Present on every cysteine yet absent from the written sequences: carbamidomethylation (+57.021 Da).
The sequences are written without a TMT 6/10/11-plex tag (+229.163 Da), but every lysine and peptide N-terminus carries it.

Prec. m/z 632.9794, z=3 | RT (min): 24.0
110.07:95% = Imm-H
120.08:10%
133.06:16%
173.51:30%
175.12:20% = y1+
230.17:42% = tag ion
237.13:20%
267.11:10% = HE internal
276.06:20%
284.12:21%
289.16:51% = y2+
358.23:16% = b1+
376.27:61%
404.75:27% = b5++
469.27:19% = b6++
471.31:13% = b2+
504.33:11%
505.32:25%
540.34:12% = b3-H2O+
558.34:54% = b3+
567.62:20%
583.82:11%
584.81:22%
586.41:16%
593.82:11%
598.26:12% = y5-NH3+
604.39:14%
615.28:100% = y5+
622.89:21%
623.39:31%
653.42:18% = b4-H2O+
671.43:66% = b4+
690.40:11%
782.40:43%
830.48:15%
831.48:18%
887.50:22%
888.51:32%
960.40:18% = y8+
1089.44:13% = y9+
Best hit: QLSIHETEDPNDNR (prob. 99%)
PTMs: only the fixed ones | Elemental formula: C75[13C]4H126N23[15N]O30 | Monoisotopic mass: 1895.9176 Da | Mass error: -0.7 ppm | Matched intensity: 54% | Protein match: Sodium/potassium-transporting ATPase subunit alpha-3 (ATP1A3, P13637) | Position in protein: 479-492 | Peptide ends: one end was not made by the enzyme | Order not fixed by the main ion series: T7-D9, P10-D12

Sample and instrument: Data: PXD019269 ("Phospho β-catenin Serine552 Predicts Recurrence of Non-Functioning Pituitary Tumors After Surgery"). Species: Homo sapiens. Sample details: material: pituitary tumour tissue; clinical group: non-functioning pituitary tumour; extract: TiO2 phosphopeptide enrichment; tmt channels: non-invasive/non-recurrent (126), invasive (127, 129), recurrent (130); fraction: bRPLC fraction 12. Digestion enzyme: trypsin. Mass spectrometer: LTQ Orbitrap. Fragmentation method: HCD.